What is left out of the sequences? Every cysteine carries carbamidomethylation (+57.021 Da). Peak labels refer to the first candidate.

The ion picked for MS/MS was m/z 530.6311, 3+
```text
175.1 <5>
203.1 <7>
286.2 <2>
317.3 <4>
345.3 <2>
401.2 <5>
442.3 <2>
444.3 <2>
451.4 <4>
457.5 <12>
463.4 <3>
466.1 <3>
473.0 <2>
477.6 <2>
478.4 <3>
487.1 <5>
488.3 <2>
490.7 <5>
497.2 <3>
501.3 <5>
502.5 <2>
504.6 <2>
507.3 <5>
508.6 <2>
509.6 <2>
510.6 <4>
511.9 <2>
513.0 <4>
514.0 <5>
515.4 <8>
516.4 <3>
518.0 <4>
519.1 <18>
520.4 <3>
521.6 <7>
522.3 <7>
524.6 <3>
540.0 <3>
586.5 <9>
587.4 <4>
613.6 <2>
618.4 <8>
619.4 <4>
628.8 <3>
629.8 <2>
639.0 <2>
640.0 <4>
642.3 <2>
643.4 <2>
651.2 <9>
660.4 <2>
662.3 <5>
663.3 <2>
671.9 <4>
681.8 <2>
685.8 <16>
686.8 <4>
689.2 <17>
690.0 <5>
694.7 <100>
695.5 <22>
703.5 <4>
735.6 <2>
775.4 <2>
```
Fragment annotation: y(3) +LGK = 317.3, y(6) +SVD = 618.4, y(7) +A = 689.2, y(12)²⁺ = 586.5, y(13)²⁺ +E = 651.2, y(14)²⁺ +S = 694.7, b(2) +AM = 203.1, a(2) = 175.1, y(6) 13C = 619.4, y(7) 13C = 690.0
Matches:
1. AMSELKLGAASVDLGK (prob. 90%)
PTMs: none; Elemental formula: C68H120N18O23S; Error: +13.8 ppm; Share of listed intensity explained: 42%; Bond coverage: 6 of 15; Neutral mass: 1588.871 Da; Order not shown by the fragments: A1-M2, L5-A9, S11-D13, L14-K16

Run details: Sample details: organism: Azotobacter chroococcum; strain: NCIMB 8003; material: cells. Proteolytic enzyme: trypsin. How were the spectra acquired? On Orbitrap Fusion, using CID. Fragments were measured at unit resolution, so match them within 0.5 m/z.